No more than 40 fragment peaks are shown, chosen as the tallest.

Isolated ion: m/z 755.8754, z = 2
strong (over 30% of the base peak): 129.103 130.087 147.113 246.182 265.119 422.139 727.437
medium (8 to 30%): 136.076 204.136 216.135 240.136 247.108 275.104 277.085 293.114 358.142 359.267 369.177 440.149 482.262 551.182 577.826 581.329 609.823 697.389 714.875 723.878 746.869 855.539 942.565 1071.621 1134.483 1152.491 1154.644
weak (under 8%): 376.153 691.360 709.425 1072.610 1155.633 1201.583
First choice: EYM(ox)ESKPAAELVK
P(correct): 99%
Modifications: oxidation on M3
Molecular formula: C66H107N15O23S
Monoisotopic mass: 1509.7385 Da
Backbone bonds with an ion: 9 of 12
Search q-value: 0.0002
Precursor neutral mass: 1509.736 Da
Residues the ladder does not order: P7-E10
What each peak is:
ion	m/z
y1-H2O	129.103
y1-NH3	130.087
imm(Y)	136.076
y1	147.113
int. SK	216.135
int. PAA	240.136
y2	246.182
a2	265.119
b2-H2O	275.104
int. M(ox)E	277.085
b2	293.114
y3	359.267
int. PAAE	369.177
b3-CH4SO	376.153
b3-H2O	422.139
b3	440.149
int. PAAEL	482.262
b4-H2O	551.182
y11-CH4SO^2	577.826
int. PAAELV	581.329
y11^2	609.823
y12^2	691.360
y7-H2O	709.425
precursor-CH4SO^2	723.878
y7	727.437
precursor-H2O^2	746.869
y8	855.539
y9	942.565
b10-H2O	1134.483
b10	1152.491
y11-CH4SO	1154.644
b11-CH4SO	1201.583

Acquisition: Digestion was done with trypsin. MS/MS fragmentation: HCD.